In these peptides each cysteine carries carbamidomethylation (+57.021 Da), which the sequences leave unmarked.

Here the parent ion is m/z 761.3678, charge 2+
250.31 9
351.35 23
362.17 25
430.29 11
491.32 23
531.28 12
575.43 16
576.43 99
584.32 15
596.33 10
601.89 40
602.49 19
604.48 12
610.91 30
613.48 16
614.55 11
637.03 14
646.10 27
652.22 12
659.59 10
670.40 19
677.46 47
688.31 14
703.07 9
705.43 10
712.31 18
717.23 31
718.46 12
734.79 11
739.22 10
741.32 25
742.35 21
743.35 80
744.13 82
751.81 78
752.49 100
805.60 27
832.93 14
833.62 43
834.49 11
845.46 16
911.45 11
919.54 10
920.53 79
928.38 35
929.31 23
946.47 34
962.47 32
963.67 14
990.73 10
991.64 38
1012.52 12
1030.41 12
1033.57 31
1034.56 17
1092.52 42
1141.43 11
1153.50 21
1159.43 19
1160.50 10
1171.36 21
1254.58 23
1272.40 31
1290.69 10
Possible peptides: {"WDQTADQTPGATPK(+6)": "very high"}
Elemental formula: C59[13C]6H98N18O24; Precursor mass error: +0.5 ppm; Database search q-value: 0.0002; Source protein: Splicing factor 3B subunit 1 (Sf3b1, Q99NB9); Species: Mus musculus; Neutral mass: 1520.721 Da; Order not shown by the fragments: W1-D2, P9-A11, P13-K14
Annotation: 250.31 (y2); 351.35 (y3); 430.29 (b3); 531.28 (b4); 576.43 (y6); 584.32 (b5-H2O); 602.49 (b5); 610.91 (y12++); 677.46 (y7); 717.23 (b6); 752.49 (prec-H2O++); 805.60 (y8); 845.46 (b7); 920.53 (y9); 928.38 (b8-H2O); 929.31 (b8-H2O 13C); 946.47 (b8); 991.64 (y10); 1092.52 (y11); 1153.50 (b11-H2O); 1254.58 (b12-H2O); 1272.40 (b12)

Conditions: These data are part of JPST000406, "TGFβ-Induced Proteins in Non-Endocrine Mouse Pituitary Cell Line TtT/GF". The biological source of the sample is Mus musculus. Digestion enzyme: trypsin. Analysis was carried out on LTQ Orbitrap. The fragment scans are low resolution (about ±0.5 m/z).